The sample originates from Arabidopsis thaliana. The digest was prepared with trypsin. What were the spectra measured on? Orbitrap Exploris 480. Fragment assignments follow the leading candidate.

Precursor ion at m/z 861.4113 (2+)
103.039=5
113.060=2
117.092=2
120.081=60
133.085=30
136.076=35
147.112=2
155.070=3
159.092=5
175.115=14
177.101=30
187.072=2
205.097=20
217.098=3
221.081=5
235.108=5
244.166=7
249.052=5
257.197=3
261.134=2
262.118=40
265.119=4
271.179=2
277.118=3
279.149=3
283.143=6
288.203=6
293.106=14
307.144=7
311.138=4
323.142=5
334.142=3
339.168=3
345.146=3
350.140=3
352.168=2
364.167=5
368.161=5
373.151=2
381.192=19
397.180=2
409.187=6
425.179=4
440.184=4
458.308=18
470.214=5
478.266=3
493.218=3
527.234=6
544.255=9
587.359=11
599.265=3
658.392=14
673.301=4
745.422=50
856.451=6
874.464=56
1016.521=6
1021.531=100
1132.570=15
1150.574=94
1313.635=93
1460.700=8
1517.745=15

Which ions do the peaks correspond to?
{"y9": 1021.531, "y10": 1150.574, "y11": 1313.635, "immonium F": 120.081, "y8": 874.464, "y7": 745.422, "b3": 262.118, "immonium Y": 136.076, "a2": 177.101, "b2": 205.097, "a4": 381.192, "y4": 458.308, "y10-H2O": 1132.570, "y6": 658.392, "y5": 587.359, "y12": 1460.700, "y2": 288.203, "int. FY-CO": 283.143, "y8-H2O": 856.451, "b4": 409.187, "int. GFY": 368.161, "int. FY": 311.138, "int. FYE": 440.184, "int. EF": 277.118, "y2-NH3": 271.179, "int. FGF": 352.168, "int. EG": 187.072}

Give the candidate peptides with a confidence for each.
GFGFYEFESAEGILR (high)